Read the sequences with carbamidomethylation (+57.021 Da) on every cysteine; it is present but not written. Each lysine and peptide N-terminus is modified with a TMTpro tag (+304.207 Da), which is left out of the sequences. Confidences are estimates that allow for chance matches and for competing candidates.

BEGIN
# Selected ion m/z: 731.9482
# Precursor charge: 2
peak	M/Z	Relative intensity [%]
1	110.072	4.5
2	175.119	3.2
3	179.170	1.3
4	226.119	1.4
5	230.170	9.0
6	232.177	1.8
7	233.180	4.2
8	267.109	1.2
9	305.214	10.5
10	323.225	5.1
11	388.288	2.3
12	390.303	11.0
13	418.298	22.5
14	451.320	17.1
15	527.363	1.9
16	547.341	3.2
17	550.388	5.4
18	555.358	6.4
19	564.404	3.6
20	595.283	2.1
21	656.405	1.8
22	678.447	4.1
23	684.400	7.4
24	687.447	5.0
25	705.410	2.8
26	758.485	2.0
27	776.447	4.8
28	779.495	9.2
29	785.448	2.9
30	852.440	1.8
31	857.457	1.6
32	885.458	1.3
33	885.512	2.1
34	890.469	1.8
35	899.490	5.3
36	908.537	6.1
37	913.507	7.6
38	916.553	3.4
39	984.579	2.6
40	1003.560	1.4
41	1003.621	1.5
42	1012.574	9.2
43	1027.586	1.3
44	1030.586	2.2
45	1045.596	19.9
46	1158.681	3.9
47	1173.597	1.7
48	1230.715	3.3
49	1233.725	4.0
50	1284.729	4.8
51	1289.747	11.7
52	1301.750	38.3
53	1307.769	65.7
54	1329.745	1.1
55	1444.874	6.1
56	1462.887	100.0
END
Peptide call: LEGTAHVK
Confidence in the match: 98%
PTMs: only the fixed ones | Formula: C53[13C]14H113N13[15N]4O18 | Monoisotopic mass: 1461.8801 Da | Error: +1.2 ppm | Intensity explained: 50% | Cleavages seen: 6 of 7 | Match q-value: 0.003 | Organism: Python bivittatus | Precursor neutral mass: 1461.882 Da
Labelled peaks:
110.072 → immonium H
305.214 → intact tag
390.303 → a1
418.298 → b1
451.320 → y1
547.341 → b2
550.388 → y2
687.447 → y3
705.410 → b4
758.485 → y4
776.447 → b5
885.512 → a6
913.507 → b6
916.553 → y6
984.579 → a7
1012.574 → b7
1027.586 → y7-H2O
1045.596 → y7
1462.887 → parent

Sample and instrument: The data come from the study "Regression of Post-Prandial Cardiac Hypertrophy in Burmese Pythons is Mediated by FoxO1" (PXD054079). Species: Python bivittatus. Conditions of this sample: material: heart ventricle tissue; mixed: pooled feeding timepoints (TMT multiplex). Enzymatic digestion was performed using trypsin. Which instrument? Q Exactive HF-X. Peaks come from MaxQuant's processed lists, in which most multiply charged fragments are given as 1+.